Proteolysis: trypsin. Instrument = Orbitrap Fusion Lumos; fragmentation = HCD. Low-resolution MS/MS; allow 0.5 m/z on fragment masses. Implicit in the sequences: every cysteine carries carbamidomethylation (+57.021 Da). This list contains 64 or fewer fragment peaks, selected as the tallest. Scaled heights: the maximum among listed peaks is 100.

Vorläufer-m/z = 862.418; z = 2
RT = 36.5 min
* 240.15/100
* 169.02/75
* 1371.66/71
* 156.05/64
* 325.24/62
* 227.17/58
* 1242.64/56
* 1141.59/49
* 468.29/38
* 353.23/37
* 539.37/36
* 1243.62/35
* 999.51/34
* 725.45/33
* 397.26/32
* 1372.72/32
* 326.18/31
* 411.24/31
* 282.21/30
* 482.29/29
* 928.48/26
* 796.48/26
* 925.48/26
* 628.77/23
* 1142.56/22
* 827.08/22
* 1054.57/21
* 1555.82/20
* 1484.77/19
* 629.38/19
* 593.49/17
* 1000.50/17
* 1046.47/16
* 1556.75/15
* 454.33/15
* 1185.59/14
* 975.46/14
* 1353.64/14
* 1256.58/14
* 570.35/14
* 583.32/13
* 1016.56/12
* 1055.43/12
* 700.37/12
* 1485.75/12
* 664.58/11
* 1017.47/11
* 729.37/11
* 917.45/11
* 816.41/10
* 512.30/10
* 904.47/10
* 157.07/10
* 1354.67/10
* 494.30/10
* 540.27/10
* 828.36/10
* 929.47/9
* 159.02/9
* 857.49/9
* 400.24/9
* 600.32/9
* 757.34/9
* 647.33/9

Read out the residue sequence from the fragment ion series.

Since the precursor at m/z 862.418 has charge 2+, its neutral mass is 1722.821 Da.

Series: y; read from: C-terminus; start: water plus a proton (19.018):
y1 156.05: +137.03 = H
y2 227.17: +71.12 = A
y4 397.26: +170.09 = possibly A + V, or G + L/I
y5 468.29: +71.03 = A
y6 539.37: +71.08 = A
y7 725.45: +186.08 = W
y8 796.48: +71.03 = A
y9 925.48: +129.00 = E
y10 1054.57: +129.09 = E
y11 1141.59: +87.02 = S
y12 1242.64: +101.05 = T
y13 1371.66: +129.02 = E
y14 1484.77: +113.11 = L/I
y15 1555.82: +71.05 = A
Delta (MH+ - last y): 168.01 = possibly A + P

In the b series, reading runs from the N-terminus and begins at a proton (1.007):
b2 169.02: +168.01 = possibly A + P
b3 240.15: +71.13 = A
b4 353.23: +113.08 = L/I
b5 482.29: +129.06 = E
b6 583.32: +101.03 = T
b? 928.48: +345.16 = a gap of unknown composition
b? 999.51: +71.03 = A
b? 1185.59: +186.08 = W
b? 1256.58: +70.99 = A

Partial sequence: <168.01>ALETSEEAWAA<170.09>AH. L = Leu or Ile.

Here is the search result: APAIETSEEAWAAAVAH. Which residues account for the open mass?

AP weighs 168.090, for the gap of 168.01.
AV weighs 170.106, for the gap of 170.09.
Total: 1722.821 Da calculated, 1722.821 Da from the precursor.

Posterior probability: 0.99
Peaks accounted for: y1 156.05, y2 227.17, y4 397.26, y5 468.29, y6 539.37, y7 725.45, y8 796.48, y9 925.48, y10 1054.57, y11 1141.59, y12 1242.64, y13 1371.66, y14 1484.77, y15 1555.82, y16^2 827.08, b2 169.02, b3 240.15, b4 353.23, b5 482.29, b6 583.32, b9 928.48, b10 999.51, b11 1185.59, b12 1256.58, y13-H2O 1353.64, a4 325.24, a5 454.33, Imm-W 159.02, y6 isotope 540.27, b9 isotope 929.47, b10 isotope 1000.50, y10 isotope 1055.43, y11 isotope 1142.56, y12 isotope 1243.62, y13-H2O isotope 1354.67, y13 isotope 1372.72, y14 isotope 1485.75, y15 isotope 1556.75